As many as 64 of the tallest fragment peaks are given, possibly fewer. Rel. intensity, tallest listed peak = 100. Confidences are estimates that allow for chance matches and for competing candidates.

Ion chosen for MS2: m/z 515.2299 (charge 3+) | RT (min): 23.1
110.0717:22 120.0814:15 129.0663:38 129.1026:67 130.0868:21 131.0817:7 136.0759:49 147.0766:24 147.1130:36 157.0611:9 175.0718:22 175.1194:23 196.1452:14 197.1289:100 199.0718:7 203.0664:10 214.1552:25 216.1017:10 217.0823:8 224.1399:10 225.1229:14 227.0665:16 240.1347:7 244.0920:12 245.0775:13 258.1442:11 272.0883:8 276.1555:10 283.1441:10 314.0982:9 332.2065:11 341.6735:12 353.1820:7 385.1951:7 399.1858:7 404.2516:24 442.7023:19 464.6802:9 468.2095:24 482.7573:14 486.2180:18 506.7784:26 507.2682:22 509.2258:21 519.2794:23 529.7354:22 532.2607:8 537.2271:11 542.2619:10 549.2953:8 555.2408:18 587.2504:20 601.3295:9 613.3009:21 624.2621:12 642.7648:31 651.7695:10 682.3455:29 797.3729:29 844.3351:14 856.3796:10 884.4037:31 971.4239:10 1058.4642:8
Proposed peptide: QIEDSSSDYDKEK 99%
Modified residues: none
Elemental formula: C63H98N16O29
Mass error: -0.4 ppm
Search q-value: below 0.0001
Neutral mass: 1542.668 Da
Residues whose order the peaks leave open: Q1-I2
Fragment ions:
- y(1)-H2O, 129.10
- y(1)-NH3, 130.09
- immonium Y, 136.08
- SS-CO internal, 147.08
- y(1), 147.11
- SS-H2O internal, 157.06
- SS internal, 175.07
- DS internal, 203.07
- a(2), 214.16
- ED-CO internal, 217.08
- b(2)-H2O, 224.14
- b(2)-NH3, 225.12
- ED-H2O internal, 227.07
- ED internal, 245.08
- y(2)-H2O, 258.14
- y(2), 276.16
- y(5) 2+, 341.67
- b(3)-H2O, 353.18
- y(6) 2+, 399.19
- y(3), 404.25
- y(7) 2+, 442.70
- b(4)-H2O, 468.21
- b(4), 486.22
- prec-H2O 3+, 509.23
- y(4), 519.28
- y(9) 2+, 529.74
- b(5)-H2O, 555.24
- y(10) 2+, 587.25
- y(11)-H2O 2+, 642.76
- y(11) 2+, 651.77
- y(5), 682.35
- y(6), 797.37
- b(8)-H2O, 844.34
- y(7), 884.40
- y(8), 971.42
- y(9), 1058.46

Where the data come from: Proteolytic enzyme: trypsin. Run on Q Exactive HF-X, fragmented with HCD.